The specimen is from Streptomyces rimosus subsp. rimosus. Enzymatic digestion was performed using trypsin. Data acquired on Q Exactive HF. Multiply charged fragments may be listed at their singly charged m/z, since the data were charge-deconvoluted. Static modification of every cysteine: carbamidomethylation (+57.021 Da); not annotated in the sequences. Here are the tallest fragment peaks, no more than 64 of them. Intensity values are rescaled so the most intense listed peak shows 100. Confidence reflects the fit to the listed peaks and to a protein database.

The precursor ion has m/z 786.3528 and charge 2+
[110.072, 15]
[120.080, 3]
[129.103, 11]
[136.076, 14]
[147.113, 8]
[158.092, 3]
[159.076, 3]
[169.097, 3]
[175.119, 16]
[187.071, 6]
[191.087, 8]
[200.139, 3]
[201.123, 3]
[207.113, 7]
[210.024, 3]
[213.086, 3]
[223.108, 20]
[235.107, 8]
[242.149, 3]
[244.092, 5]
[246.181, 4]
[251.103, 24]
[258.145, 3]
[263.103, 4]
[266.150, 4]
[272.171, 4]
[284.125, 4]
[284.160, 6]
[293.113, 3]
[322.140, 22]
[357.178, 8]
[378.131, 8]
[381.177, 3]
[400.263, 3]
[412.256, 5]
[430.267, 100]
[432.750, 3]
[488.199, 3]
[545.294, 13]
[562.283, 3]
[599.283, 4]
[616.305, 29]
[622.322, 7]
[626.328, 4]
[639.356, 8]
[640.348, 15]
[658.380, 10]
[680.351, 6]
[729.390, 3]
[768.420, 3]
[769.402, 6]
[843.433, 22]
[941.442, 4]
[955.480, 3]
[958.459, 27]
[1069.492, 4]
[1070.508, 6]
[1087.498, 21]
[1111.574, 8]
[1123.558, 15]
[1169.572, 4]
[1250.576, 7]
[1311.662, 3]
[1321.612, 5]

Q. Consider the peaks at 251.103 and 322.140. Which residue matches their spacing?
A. The observed gap, 71.037, agrees with the residue mass of alanine (A), 71.037.

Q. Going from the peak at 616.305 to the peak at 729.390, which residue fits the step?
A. The distance between the peaks is 113.085, which fits the residue mass of leucine or isoleucine (L/I), 113.084.

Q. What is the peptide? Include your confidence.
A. SYAYEN[Deamidated]GGLPTNER - 99%

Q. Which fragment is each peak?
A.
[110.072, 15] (unknown)
[120.080, 3] (unknown)
[129.103, 11] (unknown)
[136.076, 14] (imm Y)
[147.113, 8] (unknown)
[158.092, 3] (y1-NH3)
[159.076, 3] (unknown)
[169.097, 3] (unknown)
[175.119, 16] (y1)
[187.071, 6] (unknown)
[191.087, 8] (unknown)
[200.139, 3] (unknown)
[201.123, 3] (unknown)
[207.113, 7] (unknown)
[210.024, 3] (unknown)
[213.086, 3] (unknown)
[223.108, 20] (a2)
[235.107, 8] (unknown)
[242.149, 3] (unknown)
[244.092, 5] (unknown)
[246.181, 4] (unknown)
[251.103, 24] (b2)
[258.145, 3] (unknown)
[263.103, 4] (unknown)
[266.150, 4] (unknown)
[272.171, 4] (unknown)
[284.125, 4] (unknown)
[284.160, 6] (unknown)
[293.113, 3] (unknown)
[322.140, 22] (b3)
[357.178, 8] (unknown)
[378.131, 8] (unknown)
[381.177, 3] (unknown)
[400.263, 3] (unknown)
[412.256, 5] (unknown)
[430.267, 100] (unknown)
[432.750, 3] (unknown)
[488.199, 3] (unknown)
[545.294, 13] (unknown)
[562.283, 3] (unknown)
[599.283, 4] (y5-NH3)
[616.305, 29] (y5)
[622.322, 7] (unknown)
[626.328, 4] (unknown)
[639.356, 8] (unknown)
[640.348, 15] (unknown)
[658.380, 10] (unknown)
[680.351, 6] (unknown)
[729.390, 3] (y6)
[768.420, 3] (unknown)
[769.402, 6] (unknown)
[843.433, 22] (y8)
[941.442, 4] (y9-NH3)
[955.480, 3] (unknown)
[958.459, 27] (y9)
[1069.492, 4] (y10-H2O)
[1070.508, 6] (unknown)
[1087.498, 21] (y10)
[1111.574, 8] (unknown)
[1123.558, 15] (unknown)
[1169.572, 4] (unknown)
[1250.576, 7] (y11)
[1311.662, 3] (unknown)
[1321.612, 5] (y12)

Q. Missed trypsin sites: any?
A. It has none.

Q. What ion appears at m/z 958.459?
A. Ion y9 is the peak at m/z 958.459: the last 9 residues (NGGLPTNER), charge 1+.

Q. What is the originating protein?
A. Ribonuclease 3 (rnc, A0ABY3YYC7), residues 48 to 61.

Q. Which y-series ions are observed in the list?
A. y1, y5, y6, y8, y9, y10, y11 and y12.